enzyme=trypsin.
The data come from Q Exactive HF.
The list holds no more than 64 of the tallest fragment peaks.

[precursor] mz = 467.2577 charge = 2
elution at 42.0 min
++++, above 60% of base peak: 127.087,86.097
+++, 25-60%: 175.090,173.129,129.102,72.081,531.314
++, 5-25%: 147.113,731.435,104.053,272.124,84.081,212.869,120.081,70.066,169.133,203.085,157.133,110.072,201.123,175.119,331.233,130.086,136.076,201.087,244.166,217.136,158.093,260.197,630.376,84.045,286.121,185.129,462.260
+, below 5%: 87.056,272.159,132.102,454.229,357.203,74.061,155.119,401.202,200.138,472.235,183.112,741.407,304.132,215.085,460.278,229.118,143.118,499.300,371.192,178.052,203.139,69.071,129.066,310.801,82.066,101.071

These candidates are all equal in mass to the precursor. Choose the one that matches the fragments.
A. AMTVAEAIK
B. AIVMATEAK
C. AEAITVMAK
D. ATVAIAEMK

Select A (AMTVAEAIK).

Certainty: near certain
Labelled peaks: 72.081 is Imm-V, 74.061 is Imm-T, 84.045 is Imm-E-18, 84.081 is Imm-K-17, 86.097 is Imm-L/I, 104.053 is Imm-M, 129.102 is y_1-18, 130.086 is y_1-17, 147.113 is y_1, 157.133 is internal AI-28, 173.129 is internal TV-28, 175.090 is a_2, 183.112 is internal TV-18, 185.129 is internal AI, 201.087 is internal AE, 201.123 is internal TV, 203.085 is b_2, 260.197 is y_2, 272.124 is internal AEA, 272.159 is internal TVA, 286.121 is b_3-18, 304.132 is b_3, 331.233 is y_3, 371.192 is internal VAEA, 401.202 is internal TVAE, 460.278 is y_4, 531.314 is y_5, 630.376 is y_6, 731.435 is y_7